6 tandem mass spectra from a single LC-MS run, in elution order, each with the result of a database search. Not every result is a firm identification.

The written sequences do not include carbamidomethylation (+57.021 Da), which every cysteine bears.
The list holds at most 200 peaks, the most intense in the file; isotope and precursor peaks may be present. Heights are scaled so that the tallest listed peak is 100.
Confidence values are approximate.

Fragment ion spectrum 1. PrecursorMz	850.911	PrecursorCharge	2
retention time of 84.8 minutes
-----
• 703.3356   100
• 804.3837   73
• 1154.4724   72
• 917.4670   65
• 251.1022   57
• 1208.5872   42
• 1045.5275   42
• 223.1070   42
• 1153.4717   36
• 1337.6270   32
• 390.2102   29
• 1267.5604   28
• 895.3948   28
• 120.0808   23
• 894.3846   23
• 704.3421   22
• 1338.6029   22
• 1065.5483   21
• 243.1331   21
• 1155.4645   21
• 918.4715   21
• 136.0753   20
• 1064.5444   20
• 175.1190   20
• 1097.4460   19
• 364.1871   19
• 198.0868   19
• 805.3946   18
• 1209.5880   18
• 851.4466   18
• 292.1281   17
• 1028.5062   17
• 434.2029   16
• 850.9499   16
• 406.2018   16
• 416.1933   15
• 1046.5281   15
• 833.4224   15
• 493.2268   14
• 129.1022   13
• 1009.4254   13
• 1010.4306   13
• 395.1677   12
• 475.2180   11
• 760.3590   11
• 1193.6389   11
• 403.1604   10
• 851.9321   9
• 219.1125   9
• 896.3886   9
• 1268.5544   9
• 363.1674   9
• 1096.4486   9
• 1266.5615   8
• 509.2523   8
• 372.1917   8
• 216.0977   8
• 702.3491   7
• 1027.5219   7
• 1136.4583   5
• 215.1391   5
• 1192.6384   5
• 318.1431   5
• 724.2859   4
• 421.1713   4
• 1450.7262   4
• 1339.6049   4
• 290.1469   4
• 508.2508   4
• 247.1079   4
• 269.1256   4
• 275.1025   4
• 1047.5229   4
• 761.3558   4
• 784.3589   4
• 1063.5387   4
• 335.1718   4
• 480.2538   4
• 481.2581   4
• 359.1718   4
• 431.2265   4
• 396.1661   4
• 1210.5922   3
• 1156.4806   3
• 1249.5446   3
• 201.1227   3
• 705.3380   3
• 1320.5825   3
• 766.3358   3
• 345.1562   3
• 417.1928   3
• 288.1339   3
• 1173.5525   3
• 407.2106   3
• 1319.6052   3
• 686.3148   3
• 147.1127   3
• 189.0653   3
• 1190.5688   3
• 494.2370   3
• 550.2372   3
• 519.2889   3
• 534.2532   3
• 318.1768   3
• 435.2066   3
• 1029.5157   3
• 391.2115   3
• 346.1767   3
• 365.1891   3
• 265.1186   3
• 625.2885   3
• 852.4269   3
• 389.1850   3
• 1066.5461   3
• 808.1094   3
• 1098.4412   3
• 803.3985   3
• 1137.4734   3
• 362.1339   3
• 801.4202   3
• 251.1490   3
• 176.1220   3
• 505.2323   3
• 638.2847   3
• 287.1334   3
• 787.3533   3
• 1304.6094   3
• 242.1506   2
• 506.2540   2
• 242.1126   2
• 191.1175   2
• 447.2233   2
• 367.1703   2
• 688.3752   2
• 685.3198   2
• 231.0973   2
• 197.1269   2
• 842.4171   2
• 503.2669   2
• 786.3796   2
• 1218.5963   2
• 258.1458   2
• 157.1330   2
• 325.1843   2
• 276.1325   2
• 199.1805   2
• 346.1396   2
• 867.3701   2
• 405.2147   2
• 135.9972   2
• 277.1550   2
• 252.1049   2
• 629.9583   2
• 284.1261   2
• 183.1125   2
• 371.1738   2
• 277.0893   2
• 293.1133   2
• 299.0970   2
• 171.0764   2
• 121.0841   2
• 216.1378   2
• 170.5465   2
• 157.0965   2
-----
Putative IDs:
* SYIEYQLTPTN(+0.98)TNR	moderate, 65%
* SYIEYQLTPTNTN(+0.98)R	very weak, 35%
Fragment ions (top candidate):
mz,ion
175.12,y1
390.21,y3
505.23,y4
703.34,y6
804.38,y7
917.47,y8
1045.53,y9
1208.59,y10
1337.63,y11
1450.73,y12
251.10,b2
364.19,b3
493.23,b4
784.36,b6
685.32,y6-H2O
686.31,y6-NH3
786.38,y7-H2O
787.35,y7-NH3
1027.52,y9-H2O
1028.51,y9-NH3
1190.57,y10-H2O
1319.61,y11-H2O
346.18,b3-H2O
475.22,b4-H2O
638.28,b5-H2O
766.34,b6-H2O
223.11,a2
197.13,internal LT-H2O
198.09,internal TN-H2O
215.14,internal LT
216.10,internal TN
242.15,internal QL
243.13,internal IE
265.12,internal EY-CO
275.10,internal EY-H2O
277.16,internal YI
292.13,internal YQ
293.11,internal EY
403.16,internal EYQ-H2O
405.21,internal YQL
421.17,internal EYQ
534.25,internal IEYQ
136.08,imm Y
176.12,y1 iso1
252.10,b2 iso1
365.19,b3 iso1
391.21,y3 iso1
704.34,y6 iso1
918.47,y8 iso1
1029.52,y9-NH3 iso1
1046.53,y9 iso1
1047.52,y9 iso2
1209.59,y10 iso1
1210.59,y10 iso2

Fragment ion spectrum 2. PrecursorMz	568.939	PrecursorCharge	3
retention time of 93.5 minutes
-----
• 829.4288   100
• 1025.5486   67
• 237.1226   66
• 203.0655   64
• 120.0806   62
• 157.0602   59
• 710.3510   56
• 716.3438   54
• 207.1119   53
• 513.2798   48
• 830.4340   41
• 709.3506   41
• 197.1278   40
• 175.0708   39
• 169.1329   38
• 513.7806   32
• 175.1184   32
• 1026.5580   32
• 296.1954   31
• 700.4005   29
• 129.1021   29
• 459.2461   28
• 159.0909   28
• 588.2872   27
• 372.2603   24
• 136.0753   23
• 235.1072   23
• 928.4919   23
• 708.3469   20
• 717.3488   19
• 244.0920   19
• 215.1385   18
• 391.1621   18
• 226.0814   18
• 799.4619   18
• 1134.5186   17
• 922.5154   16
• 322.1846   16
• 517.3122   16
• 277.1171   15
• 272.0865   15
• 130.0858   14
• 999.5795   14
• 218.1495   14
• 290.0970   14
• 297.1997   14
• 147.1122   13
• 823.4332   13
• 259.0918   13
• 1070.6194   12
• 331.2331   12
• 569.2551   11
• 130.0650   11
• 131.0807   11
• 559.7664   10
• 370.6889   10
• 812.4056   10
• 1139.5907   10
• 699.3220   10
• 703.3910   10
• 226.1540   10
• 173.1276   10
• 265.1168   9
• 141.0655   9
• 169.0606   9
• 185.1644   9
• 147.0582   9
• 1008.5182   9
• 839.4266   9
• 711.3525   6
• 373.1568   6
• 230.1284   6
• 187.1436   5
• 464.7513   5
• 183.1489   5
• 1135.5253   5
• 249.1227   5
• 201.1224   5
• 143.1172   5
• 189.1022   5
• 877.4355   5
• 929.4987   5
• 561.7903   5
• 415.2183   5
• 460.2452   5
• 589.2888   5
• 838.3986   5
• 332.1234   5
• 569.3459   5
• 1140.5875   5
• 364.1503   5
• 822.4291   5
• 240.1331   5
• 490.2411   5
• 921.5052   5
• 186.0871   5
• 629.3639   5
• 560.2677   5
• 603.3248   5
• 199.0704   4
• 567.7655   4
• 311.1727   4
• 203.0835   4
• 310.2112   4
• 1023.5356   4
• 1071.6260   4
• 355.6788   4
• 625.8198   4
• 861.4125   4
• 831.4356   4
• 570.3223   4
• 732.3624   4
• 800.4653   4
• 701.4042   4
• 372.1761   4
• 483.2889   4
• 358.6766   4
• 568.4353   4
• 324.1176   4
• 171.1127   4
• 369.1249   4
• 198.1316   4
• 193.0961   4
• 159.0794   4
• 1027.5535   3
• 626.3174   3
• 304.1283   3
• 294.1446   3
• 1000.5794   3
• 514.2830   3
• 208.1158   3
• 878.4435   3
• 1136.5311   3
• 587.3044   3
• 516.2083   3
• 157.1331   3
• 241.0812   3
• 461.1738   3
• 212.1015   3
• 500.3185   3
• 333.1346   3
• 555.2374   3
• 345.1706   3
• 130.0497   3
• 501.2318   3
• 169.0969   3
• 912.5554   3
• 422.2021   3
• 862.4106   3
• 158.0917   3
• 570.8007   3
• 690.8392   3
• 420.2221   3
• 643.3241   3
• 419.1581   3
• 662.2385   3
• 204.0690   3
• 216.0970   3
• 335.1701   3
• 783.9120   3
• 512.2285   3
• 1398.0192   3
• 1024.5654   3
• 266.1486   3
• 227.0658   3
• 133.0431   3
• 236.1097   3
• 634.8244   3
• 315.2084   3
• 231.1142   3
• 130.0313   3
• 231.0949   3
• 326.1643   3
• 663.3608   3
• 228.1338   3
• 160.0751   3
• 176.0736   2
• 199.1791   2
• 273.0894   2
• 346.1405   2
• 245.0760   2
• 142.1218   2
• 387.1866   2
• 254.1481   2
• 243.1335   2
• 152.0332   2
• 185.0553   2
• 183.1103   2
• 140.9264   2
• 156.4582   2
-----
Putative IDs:
* SDSFENPVLQQ(+0.98)HFR	very strong, 99%
Fragment ions:
mz,ion
175.12,y1
322.18,y2
459.25,y3
230.13,y3++
588.29,y4
716.34,y5
358.68,y5++
829.43,y6
415.22,y6++
928.49,y7
464.75,y7++
1025.55,y8
513.28,y8++
1139.59,y9
634.82,y10++
203.07,b2
290.10,b3
158.09,y1-NH3
699.32,y5-NH3
812.41,y6-NH3
1008.52,y8-NH3
561.79,y9-NH3++
625.82,y10-H2O++
185.06,b2-H2O
272.09,b3-H2O
419.16,b4-H2O
662.24,b6-H2O
175.07,a2
310.21,internal PVL
311.17,internal NPV
346.14,internal SFE-H2O
364.15,internal SFE
391.16,internal FEN
120.08,imm F
176.07,a2 iso1
204.07,b2 iso1
273.09,b3-H2O iso1
460.25,y3 iso1
513.78,y8++ iso1
514.28,y8++ iso2
589.29,y4 iso1
626.32,y10-H2O++ iso1
717.35,y5 iso1
830.43,y6 iso1
831.44,y6 iso2
929.50,y7 iso1
1026.56,y8 iso1
1027.55,y8 iso2
1140.59,y9 iso1

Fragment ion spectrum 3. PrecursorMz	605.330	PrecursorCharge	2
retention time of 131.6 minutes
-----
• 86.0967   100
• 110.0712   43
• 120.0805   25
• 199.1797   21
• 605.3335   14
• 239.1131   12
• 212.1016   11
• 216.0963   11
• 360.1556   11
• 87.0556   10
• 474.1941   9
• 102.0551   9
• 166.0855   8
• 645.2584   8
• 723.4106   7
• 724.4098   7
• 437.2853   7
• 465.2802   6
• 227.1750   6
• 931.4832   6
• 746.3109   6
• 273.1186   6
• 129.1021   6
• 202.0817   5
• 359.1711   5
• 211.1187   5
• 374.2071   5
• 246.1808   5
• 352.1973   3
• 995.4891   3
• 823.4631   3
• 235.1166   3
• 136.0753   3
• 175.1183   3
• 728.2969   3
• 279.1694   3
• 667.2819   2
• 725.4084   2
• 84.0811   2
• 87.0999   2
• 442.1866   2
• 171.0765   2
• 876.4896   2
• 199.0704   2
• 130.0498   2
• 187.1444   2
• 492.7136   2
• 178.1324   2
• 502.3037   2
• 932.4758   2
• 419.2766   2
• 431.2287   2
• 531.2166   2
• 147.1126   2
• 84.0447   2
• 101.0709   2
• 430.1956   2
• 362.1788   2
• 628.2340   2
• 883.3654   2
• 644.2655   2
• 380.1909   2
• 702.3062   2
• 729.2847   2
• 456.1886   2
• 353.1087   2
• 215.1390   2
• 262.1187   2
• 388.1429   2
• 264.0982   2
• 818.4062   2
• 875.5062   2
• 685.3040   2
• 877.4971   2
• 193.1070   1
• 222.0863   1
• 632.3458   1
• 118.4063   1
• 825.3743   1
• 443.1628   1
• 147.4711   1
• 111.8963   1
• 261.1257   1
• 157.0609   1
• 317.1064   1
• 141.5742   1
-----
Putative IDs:
* NSDLKPYIIF	very weak, 35%
* anything else	moderate, 65%
Fragment ions:
mz,ion
166.09,y1
279.17,y2
202.08,b2
317.11,b3
430.20,b4
818.41,b7
931.48,b8
87.06,a1
374.21,internal PYI
502.30,internal LKPY
84.08,imm K-NH3
86.10,imm L/I
120.08,imm F
136.08,imm Y
87.10,imm L/I iso1

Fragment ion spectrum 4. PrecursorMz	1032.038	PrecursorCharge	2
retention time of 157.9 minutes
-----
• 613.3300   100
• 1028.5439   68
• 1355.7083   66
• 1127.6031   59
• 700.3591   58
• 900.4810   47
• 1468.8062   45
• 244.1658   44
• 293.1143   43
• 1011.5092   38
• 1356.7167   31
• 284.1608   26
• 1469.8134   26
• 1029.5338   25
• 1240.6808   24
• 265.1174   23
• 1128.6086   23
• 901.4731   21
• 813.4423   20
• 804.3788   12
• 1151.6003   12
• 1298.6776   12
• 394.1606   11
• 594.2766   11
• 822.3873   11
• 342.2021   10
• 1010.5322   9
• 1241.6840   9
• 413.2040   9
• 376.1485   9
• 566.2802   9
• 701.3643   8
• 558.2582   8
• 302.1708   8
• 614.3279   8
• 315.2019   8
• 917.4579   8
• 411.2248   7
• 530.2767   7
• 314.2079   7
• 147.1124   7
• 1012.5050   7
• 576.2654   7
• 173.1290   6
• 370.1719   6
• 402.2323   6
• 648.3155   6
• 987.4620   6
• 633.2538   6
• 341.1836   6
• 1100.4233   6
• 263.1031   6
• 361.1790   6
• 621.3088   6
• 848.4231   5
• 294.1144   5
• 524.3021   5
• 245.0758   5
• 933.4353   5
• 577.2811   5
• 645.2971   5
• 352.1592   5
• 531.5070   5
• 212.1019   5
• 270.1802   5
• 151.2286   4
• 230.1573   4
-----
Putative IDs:
* YETSLLDLVQSLSPNSAPK selected as M+1	very strong, 99%
Fragment ions:
mz,ion
147.11,y1
244.17,y2
315.20,y3
402.23,y4
613.33,y6
700.36,y7
813.44,y8
900.48,y9
1028.54,y10
1127.60,y11
1240.68,y12
1355.71,y13
1468.81,y14
293.11,b2
394.16,b3
594.28,b5
822.39,b7
1010.53,y10-H2O
1011.51,y10-NH3
376.15,b3-H2O
576.27,b5-H2O
804.38,b7-H2O
917.46,b8-H2O
265.12,a2
566.28,a5
212.10,internal PN
284.16,internal TSL-H2O
302.17,internal TSL
314.21,internal SLL
342.20,internal LLD
370.17,internal PNSA
294.11,b2 iso1
614.33,y6 iso1
701.36,y7 iso1
1012.51,y10-NH3 iso1
1128.61,y11 iso1
1241.68,y12 iso1
1356.72,y13 iso1
1469.81,y14 iso1

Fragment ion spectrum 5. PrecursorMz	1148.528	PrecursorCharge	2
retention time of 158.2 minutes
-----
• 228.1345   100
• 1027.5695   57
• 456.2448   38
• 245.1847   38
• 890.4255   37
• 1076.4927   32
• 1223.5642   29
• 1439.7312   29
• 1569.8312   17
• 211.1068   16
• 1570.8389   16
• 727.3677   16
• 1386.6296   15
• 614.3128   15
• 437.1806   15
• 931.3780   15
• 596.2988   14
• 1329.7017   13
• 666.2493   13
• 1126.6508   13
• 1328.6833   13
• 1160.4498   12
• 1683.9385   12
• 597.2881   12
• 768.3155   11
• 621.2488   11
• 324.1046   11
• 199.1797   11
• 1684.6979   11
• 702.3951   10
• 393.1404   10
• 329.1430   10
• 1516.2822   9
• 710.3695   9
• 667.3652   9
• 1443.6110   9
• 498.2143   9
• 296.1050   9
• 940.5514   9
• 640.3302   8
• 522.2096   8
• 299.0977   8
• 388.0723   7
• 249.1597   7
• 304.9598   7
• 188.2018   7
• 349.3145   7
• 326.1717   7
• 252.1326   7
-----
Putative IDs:
* VQIDPSSYGEFYGGDCYIIL	strong, 90%
Fragment ions:
mz,ion
245.18,y2
228.13,b2
456.24,b4
640.33,b6
727.37,b7
890.43,b8
1076.49,b10
1223.56,b11
1386.63,b12
211.11,b2-NH3
326.17,internal IDP
393.14,internal YGGD
621.25,internal PSSYGE

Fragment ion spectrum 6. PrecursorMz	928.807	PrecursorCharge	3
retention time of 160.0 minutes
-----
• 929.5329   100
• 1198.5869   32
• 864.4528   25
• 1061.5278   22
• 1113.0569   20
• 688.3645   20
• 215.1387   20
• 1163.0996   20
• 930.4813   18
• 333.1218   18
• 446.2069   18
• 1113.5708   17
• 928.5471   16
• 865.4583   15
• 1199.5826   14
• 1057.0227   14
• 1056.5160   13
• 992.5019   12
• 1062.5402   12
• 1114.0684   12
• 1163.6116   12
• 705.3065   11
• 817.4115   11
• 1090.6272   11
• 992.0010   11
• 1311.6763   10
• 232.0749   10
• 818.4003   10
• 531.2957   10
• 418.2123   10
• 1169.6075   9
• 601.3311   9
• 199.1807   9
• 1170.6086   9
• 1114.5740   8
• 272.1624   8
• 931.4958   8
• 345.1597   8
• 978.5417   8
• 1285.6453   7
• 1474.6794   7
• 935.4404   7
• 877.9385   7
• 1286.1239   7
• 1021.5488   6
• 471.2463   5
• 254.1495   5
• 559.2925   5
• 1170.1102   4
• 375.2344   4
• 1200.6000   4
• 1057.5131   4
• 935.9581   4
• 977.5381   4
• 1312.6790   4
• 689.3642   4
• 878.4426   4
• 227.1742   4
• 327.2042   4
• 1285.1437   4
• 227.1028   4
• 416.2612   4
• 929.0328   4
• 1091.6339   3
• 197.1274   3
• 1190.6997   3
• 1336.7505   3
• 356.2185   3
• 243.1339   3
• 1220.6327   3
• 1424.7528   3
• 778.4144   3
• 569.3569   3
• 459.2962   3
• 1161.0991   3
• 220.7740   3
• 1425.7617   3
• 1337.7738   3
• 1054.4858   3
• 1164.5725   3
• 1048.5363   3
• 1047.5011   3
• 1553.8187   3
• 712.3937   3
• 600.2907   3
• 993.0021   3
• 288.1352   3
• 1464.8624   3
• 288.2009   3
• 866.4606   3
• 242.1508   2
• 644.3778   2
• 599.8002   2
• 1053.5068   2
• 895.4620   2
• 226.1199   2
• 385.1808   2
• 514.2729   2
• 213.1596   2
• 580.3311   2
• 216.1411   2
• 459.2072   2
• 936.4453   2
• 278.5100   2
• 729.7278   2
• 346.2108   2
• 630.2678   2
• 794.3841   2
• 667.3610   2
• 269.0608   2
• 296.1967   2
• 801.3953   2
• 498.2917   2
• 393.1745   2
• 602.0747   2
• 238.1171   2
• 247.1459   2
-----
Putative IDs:
* TLEDPWTGSESDKFVLLGYLDQLR selected as M+2	strong, 90%
Fragment ions:
mz,ion
288.20,y2
416.26,y3
531.30,y4
644.38,y5
864.45,y7
977.54,y8
1090.63,y9
1336.75,y11
1464.86,y12
215.14,b2
459.21,b4
197.13,b2-H2O
216.14,b2 iso1
865.46,y7 iso1
866.46,y7 iso2
978.54,y8 iso1
1091.63,y9 iso1

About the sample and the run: The sample was obtained from Mus musculus. Experimental condition: strain: Pkd1 flox/flox; Pax8rtTA; TetOCre; material: primary kidney cell culture; extract: anti-Anks3 immunoprecipitate, 75 kDa gel band. Digestion: trypsin. Which instrument? Q Exactive Plus.